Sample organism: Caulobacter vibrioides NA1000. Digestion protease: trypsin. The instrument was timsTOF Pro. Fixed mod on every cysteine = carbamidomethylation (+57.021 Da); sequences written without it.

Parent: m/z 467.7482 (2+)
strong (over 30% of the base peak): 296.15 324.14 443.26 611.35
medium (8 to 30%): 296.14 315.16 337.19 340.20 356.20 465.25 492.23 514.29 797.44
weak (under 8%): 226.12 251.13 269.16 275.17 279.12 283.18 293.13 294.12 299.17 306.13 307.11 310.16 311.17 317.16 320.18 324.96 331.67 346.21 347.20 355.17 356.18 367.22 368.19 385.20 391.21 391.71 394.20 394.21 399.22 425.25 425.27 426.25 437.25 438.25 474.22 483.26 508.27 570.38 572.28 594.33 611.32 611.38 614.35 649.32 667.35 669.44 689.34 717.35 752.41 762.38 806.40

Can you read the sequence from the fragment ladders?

With m/z 467.7482 and charge 2+, the precursor has a neutral mass of 933.482 Da.

y fragments, read from the C-terminus, starting with one water and one proton (19.018):
y? 275.17: +256.15 = maybe K + Q; order not shown
y? 346.21: +71.04 = A
y? 443.26: +97.05 = P
y? 514.29: +71.03 = A
y? 611.35: +97.06 = P
y? 797.44: +186.09 = W
From the final y ion to the full peptide (MH+): 137.05 = H

b ladder (N-terminus first), start = proton (1.007):
b2 324.14: +323.13 = maybe H + W; order not shown
b4 492.23: +168.09 = maybe A + P; order not shown
b? 717.35: +225.12 = maybe P + Q; order not shown
From: last b ion; to: whole peptide (MH+ - H2O); difference: 199.13 = maybe A + K; order not shown

From b 717.35, y 275.17 and the neutral mass: 57.02 = G

Reading, N- to C-terminus: HWPAPAG[gap 199.13] (unresolved stretches are given as masses).

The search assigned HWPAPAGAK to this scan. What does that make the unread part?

199.13: AK, 199.132 by calculation
The whole peptide comes to 933.482 Da, against 933.482 measured.

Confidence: near certain, 99%
Fragment matches: 275.17 y3 +GAK, 346.21 y4 +A, 443.26 y5 +P, 514.29 y6 +A, 611.35 y7 +P, 797.44 y8 +W, 399.22 y8^2+, 324.14 b2 +HW, 492.23 b4 +PA, 717.35 b7 +PAG, 594.33 y7-NH3, 306.13 b2-H2O, 474.22 b4-H2O, 296.15 a2, 226.12 int. PAG, 337.19 int. PAPA, 465.25 int. PAPAGA